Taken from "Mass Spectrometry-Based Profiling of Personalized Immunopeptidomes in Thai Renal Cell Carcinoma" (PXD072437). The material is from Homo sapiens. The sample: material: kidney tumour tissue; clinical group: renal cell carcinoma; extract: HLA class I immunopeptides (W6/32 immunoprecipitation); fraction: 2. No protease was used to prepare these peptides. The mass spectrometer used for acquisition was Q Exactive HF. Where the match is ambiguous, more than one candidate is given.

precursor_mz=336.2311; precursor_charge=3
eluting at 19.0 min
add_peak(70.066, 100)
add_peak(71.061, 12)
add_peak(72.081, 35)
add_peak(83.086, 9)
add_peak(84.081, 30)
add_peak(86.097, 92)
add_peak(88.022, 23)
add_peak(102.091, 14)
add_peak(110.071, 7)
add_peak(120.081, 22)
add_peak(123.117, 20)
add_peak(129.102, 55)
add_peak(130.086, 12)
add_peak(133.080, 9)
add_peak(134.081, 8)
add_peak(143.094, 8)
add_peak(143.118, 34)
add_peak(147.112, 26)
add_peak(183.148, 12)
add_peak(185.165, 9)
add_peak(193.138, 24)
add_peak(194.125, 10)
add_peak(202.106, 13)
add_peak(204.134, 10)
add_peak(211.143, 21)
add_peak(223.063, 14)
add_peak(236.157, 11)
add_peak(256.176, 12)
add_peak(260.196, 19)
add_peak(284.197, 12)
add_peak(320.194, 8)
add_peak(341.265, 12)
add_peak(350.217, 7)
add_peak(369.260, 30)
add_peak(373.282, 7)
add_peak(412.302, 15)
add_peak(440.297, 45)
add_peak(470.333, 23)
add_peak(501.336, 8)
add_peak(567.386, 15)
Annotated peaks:
* 70.066 = imm(P)
* 72.081 = imm(V)
* 84.081 = imm(K-NH3)
* 86.097 = imm(L/I)
* 120.081 = b2-NH3++
* 129.102 = y1-H2O+
* 130.086 = y1-NH3+
* 147.112 = y1+
* 183.148 = internal-PL-CO
* 211.143 = internal-PL
* 256.176 = b2+
* 260.196 = y2+
* 284.197 = y5++
* 341.265 = a3+
* 369.260 = b3+
* 373.282 = y3+
* 412.302 = a4+
* 440.297 = b4+
* 470.333 = y4+
* 567.386 = y5+
Proposed peptide: RVIAPPLIK - firm, 99%
PTMs: none
Chemical formula: C48H87N13O10
Monoisotopic mass: 1005.6699 Da
Precursor mass error: +1.6 ppm
Explained intensity: 70%
Backbone bonds with an ion: 7 of 8
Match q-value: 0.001
Species: Homo sapiens